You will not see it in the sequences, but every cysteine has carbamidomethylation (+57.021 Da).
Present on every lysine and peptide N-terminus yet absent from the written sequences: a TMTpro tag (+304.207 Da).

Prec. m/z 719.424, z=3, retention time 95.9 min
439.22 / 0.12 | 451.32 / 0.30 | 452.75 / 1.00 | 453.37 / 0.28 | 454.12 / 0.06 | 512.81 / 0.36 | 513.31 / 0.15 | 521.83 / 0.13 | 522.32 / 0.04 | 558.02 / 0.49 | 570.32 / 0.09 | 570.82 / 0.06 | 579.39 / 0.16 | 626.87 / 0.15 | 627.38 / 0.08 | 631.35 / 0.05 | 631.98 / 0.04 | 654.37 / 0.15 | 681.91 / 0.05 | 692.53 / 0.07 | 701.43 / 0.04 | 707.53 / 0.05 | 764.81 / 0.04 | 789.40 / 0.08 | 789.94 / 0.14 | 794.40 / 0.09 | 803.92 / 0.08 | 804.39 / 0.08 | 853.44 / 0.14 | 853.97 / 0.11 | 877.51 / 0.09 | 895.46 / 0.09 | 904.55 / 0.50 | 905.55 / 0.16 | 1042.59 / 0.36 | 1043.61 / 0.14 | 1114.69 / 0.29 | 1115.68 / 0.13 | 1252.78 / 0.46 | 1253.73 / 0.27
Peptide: NLYVTFPIPDLQK, confident
Observed mass: 2155.250 Da
Peaks accounted for: 451.32 [y1] | 452.75 [y5^2] | 512.81 [b6-H2O^2] | 521.83 [b6^2] | 558.02 [y7^2] | 570.32 [b7^2] | 579.39 [y2] | 626.87 [b8^2] | 631.35 [y8^2] | 681.91 [y9^2] | 692.53 [y3] | 789.94 [b11^2] | 794.40 [b4] | 803.92 [y11-H2O^2] | 853.44 [b12^2] | 877.51 [b5-H2O] | 895.46 [b5] | 904.55 [y5] | 905.55 [y5 M+1] | 1042.59 [b6] | 1043.61 [b6 M+1] | 1114.69 [y7] | 1115.68 [y7 M+1] | 1252.78 [b8] | 1253.73 [b8 M+1]

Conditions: The sample derives from Homo sapiens. OOPS (AGPC phase partition) interfaces and inputs solubilised in RapiGest, reduced, alkylated, trypsin digested, TMTpro labelled, high-pH reverse-phase fractionated; nano-LC C18 on Orbitrap Eclipse, DDA with TMT MS2/MS3. The sample: material: cultured cells; mixed conditions: mesothelioma patient-derived cell lines 7T, 8T, 13T and healthy primary control cells. Digestion enzyme: trypsin. The experiment used CID for fragmentation. Fragments were measured at unit resolution, so match them within 0.5 m/z.